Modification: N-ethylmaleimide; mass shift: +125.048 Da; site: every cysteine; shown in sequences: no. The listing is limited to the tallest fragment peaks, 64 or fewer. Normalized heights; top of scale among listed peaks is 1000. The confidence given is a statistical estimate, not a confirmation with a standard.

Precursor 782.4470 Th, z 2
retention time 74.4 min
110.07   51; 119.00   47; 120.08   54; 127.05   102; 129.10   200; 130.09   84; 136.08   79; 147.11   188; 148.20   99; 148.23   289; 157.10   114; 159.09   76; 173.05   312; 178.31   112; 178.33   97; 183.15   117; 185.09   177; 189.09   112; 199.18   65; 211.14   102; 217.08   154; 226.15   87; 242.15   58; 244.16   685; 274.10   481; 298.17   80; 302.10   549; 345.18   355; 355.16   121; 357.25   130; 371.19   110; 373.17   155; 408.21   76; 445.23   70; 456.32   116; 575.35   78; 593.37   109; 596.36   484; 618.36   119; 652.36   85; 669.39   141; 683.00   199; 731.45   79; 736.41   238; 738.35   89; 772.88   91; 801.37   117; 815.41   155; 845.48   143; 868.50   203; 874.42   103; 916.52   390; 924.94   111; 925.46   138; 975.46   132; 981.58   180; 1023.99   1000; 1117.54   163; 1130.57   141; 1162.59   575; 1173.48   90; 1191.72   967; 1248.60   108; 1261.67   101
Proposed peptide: SEGVPLLFQHPIVK (0.99)
Modified residues: none
Chemical formula: C74H118N18O19
Calculated monoisotopic mass: 1562.8821 Da
Mass error: -1.7 ppm
Bonds covered: 8 of 13
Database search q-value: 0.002
Source protein: Xylose reductase (FGENESH: predicted gene_11.74, A0A0K3CLY8)
Position in protein: 220-233
Species: Rhodotorula toruloides
Matched peaks:
110.07   51 immonium H; 119.00   47 none; 120.08   54 immonium F; 127.05   102 none; 129.10   200 y1-H2O; 130.09   84 y1-NH3; 136.08   79 none; 147.11   188 y1; 148.20   99 none; 148.23   289 none; 157.10   114 none; 159.09   76 none; 173.05   312 none; 178.31   112 none; 178.33   97 none; 183.15   117 none; 185.09   177 none; 189.09   112 a2; 199.18   65 none; 211.14   102 none; 217.08   154 b2; 226.15   87 none; 242.15   58 none; 244.16   685 none; 274.10   481 b3; 298.17   80 none; 302.10   549 none; 345.18   355 a4; 355.16   121 b4-H2O; 357.25   130 none; 371.19   110 none; 373.17   155 b4; 408.21   76 none; 445.23   70 none; 456.32   116 y4; 575.35   78 none; 593.37   109 y5; 596.36   484 y10²⁺; 618.36   119 none; 652.36   85 none; 669.39   141 none; 683.00   199 none; 731.45   79 none; 736.41   238 PLLFQH internal; 738.35   89 none; 772.88   91 none; 801.37   117 none; 815.41   155 none; 845.48   143 none; 868.50   203 y7; 874.42   103 none; 916.52   390 none; 924.94   111 none; 925.46   138 none; 975.46   132 none; 981.58   180 y8; 1023.99   1000 none; 1117.54   163 none; 1130.57   141 none; 1162.59   575 none; 1173.48   90 none; 1191.72   967 y10; 1248.60   108 none; 1261.67   101 none

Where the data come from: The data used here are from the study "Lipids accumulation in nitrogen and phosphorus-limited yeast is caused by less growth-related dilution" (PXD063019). Organisms in this study: Yarrowia lipolytica and Rhodotorula toruloides. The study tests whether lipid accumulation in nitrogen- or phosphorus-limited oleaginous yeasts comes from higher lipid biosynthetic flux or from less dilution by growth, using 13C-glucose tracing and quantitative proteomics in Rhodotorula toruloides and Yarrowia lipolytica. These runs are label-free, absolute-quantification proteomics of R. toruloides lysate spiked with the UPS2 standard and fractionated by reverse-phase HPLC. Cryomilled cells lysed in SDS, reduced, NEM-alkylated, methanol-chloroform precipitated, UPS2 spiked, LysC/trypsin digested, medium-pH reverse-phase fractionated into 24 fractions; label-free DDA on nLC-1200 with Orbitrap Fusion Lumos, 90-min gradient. Conditions of this sample: strain: IFO0880; material: cells; method: label-free data-dependent acquisition, Orbitrap Fusion Lumos. Protease used: trypsin. The fragments were produced by HCD.